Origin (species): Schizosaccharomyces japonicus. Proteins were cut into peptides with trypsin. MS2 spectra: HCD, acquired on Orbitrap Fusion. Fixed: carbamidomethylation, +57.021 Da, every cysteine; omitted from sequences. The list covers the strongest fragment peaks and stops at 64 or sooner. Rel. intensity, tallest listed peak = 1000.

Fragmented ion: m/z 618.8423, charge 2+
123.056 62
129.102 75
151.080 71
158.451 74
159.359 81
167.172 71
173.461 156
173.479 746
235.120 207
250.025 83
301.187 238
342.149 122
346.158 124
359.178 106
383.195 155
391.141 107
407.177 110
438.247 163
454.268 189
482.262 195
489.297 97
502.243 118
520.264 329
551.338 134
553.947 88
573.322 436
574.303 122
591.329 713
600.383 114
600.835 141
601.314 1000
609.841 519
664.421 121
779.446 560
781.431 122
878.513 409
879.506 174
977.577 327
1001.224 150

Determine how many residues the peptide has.
Number of residues: 11.

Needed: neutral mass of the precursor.
1235.670 Da, found by subtracting 1.00728 from the m/z and multiplying the difference by 2.

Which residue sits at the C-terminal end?
K, lysine.

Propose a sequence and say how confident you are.
QMVVDILHPGK
Confidence in the match: secure

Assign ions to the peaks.
129.102 -> y1-H2O, 301.187 -> y3, 342.149 -> b3-NH3, 359.178 -> b3, 438.247 -> y4, 489.297 -> y9++, 551.338 -> y5, 609.841 -> prec-H2O++, 664.421 -> y6, 779.446 -> y7, 781.431 -> b7-H2O, 878.513 -> y8, 977.577 -> y9

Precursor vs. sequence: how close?
The theoretical m/z is 618.8421, which gives an error of +0.3 ppm.

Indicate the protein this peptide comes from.
40S ribosomal protein S24 (rps24b, B6JVQ3), residues 22 to 32.

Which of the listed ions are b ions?
b3.